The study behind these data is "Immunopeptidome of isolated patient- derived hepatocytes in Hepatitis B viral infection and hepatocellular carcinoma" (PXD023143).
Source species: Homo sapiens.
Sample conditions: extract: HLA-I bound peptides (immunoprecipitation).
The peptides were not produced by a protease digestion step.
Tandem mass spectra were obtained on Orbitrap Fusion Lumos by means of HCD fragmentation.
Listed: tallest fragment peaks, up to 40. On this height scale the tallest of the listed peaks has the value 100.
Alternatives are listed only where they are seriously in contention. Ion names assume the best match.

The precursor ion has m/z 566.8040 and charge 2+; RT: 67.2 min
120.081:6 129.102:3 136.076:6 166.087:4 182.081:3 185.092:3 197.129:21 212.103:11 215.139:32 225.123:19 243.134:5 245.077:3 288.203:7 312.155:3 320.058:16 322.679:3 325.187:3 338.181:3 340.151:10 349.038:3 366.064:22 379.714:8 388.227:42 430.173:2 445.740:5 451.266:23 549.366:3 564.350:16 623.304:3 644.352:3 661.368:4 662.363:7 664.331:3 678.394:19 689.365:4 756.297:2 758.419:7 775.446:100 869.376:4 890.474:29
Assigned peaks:
ion	m/z
y2 +RI	288.203
y3 +Y	451.266
y4 +L	564.350
y5 +N	678.394
y6 +P	775.446
y6++	388.227
y7 +D	890.474
y7++	445.740
b2 +EL	243.134
y5-NH3	661.368
y6-NH3	758.419
y6-NH3++	379.714
b2-H2O	225.123
b3-H2O	340.151
b6-H2O	664.331
a2	215.139
internal-PN	212.103
internal-PNL	325.187
internal-PNLYR	644.352
Imm-Y	136.076
Likeliest peptide: ELDPNLYRI, firm, 99%
Elemental formula: C51H81N13O16 | Monoisotopic mass: 1131.5924 Da | Mass error: +0.9 ppm | Intensity explained: 75% | Neutral mass: 1131.593 Da